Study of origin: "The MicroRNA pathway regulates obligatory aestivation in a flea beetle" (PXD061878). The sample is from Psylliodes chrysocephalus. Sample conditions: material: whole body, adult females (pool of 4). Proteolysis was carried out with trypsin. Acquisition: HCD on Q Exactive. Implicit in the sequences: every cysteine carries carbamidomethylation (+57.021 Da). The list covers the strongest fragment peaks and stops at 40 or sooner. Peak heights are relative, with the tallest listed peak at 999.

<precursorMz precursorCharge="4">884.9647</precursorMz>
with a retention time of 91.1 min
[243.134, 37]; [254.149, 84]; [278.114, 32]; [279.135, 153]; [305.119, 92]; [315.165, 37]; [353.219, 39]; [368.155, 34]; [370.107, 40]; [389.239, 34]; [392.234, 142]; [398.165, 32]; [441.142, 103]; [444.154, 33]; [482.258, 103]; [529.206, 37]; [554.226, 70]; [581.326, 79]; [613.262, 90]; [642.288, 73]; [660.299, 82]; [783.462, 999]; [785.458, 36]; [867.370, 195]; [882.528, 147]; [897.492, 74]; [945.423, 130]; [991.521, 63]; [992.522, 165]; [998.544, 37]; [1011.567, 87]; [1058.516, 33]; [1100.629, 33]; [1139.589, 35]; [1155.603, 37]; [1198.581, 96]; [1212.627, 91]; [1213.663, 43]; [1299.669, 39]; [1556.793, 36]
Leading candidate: EASQMLN(deam)GLLASLNLPAAIEVTSGGSEVPPSILEK (confidence 0.85); else anything else (confidence 0.15)
Formula: C154H258N38O54S
Monoisotopic mass: 3535.8331 Da
Error: -1.0 ppm
Species: Psylliodes chrysocephalus
Neutral mass: 3535.830 Da
Matched peaks:
| m/z | ion |
|---|---|
| 243.134 | IE internal |
| 315.165 | SLN internal |
| 353.219 | LPAA internal |
| 389.239 | y3 |
| 392.234 | y7(2+) |
| 398.165 | b4-18 |
| 482.258 | PAAIE internal |
| 529.206 | b5-18 |
| 581.326 | PAAIEV internal |
| 642.288 | b6-18 |
| 660.299 | b6 |
| 783.462 | y7 |
| 882.528 | y8 |
| 945.423 | b9 |
| 1011.567 | y9 |
| 1058.516 | b10 |
| 1155.603 | y11 |
| 1198.581 | b12-18 |
| 1212.627 | y12 |
| 1299.669 | y13 |
| 1556.793 | b15 |